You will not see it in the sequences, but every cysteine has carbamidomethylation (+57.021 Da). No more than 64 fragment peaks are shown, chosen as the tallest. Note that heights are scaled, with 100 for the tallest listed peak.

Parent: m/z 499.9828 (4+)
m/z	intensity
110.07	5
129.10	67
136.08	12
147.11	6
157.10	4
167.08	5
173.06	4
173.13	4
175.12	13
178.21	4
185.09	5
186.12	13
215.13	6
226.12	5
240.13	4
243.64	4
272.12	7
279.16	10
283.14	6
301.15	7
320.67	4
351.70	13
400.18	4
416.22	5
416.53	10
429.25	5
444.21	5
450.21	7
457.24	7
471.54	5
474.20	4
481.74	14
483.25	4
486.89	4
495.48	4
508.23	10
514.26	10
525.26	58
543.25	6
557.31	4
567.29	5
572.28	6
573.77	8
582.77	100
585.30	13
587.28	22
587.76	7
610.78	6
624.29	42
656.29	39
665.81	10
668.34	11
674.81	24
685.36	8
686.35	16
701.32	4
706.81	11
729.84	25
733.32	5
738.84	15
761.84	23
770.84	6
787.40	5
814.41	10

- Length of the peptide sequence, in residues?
  Residues: 18.

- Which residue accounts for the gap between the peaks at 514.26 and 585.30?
  The two peaks differ by 71.04; this matches alanine (A), residue mass 71.04.

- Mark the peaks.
  129.10: int GV-CO
157.10: int GV
173.06: int DG
175.12: y_1
186.12: b_2
272.12: int DGV
283.14: b_3-H2O
301.15: b_3
351.70: y_5²⁺
416.22: y_6²⁺
429.25: a_5
457.24: b_5
471.54: y_11³⁺
481.74: y_7²⁺
495.48: precursor-H2O⁴⁺
514.26: b_6
525.26: y_8²⁺
557.31: a_7
567.29: b_7-H2O
572.28: y_4-NH3
573.77: y_9-H2O²⁺
582.77: y_9²⁺
585.30: b_7
624.29: y_10-CH4SO²⁺
656.29: y_10²⁺
668.34: b_8-H2O
674.81: y_11-CH4SO²⁺
685.36: y_5-NH3
686.35: b_8
706.81: y_11²⁺
733.32: y_12-H2O²⁺
738.84: y_13-CH4SO²⁺
761.84: y_13-H2O²⁺
770.84: y_13²⁺
814.41: y_6-NH3

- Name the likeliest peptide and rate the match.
  1) GKDGVGATM(+15.99)DSMELERER, 0.99

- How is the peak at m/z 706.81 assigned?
  The signal at m/z 706.81 is annotated y_11²⁺: the last 11 residues (TMDSMELERER), charge 2+.